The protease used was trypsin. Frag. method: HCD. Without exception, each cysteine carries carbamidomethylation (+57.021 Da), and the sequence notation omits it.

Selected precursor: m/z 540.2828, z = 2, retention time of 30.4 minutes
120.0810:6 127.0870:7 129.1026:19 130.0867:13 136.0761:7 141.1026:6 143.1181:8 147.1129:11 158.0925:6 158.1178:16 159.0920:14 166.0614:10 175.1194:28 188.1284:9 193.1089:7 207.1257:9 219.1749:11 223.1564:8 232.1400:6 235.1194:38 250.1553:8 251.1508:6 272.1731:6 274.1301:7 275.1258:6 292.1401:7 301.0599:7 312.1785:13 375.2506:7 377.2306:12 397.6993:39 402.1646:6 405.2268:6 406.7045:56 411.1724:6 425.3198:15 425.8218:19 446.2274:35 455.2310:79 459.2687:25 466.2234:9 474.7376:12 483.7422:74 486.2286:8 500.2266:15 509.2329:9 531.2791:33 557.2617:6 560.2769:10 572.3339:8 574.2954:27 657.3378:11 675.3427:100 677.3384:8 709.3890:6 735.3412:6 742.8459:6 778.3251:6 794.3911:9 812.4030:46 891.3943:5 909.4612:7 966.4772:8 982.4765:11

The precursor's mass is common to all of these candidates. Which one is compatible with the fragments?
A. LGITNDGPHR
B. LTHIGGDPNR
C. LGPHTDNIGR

Choose C, LGPHTDNIGR. Totals of matched b and y ions: 6 for A, 3 for B and 13 for C.

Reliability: 99%
Assignments: 175.1194 y1; 232.1400 y2; 459.2687 y4; 574.2954 y5; 675.3427 y6; 812.4030 y7; 406.7045 y7++; 909.4612 y8; 455.2310 y8++; 966.4772 y9; 483.7422 y9++; 405.2268 b4; 735.3412 b7; 158.0925 y1-NH3; 657.3378 y6-H2O; 794.3911 y7-H2O; 397.6993 y7-H2O++; 446.2274 y8-H2O++; 474.7376 y9-H2O++; 250.1553 b3-H2O; 143.1181 a2; 377.2306 a4; 531.2791 prec-H2O++; 207.1257 internal-PH-CO; 235.1194 internal-PH; 292.1401 internal-GPH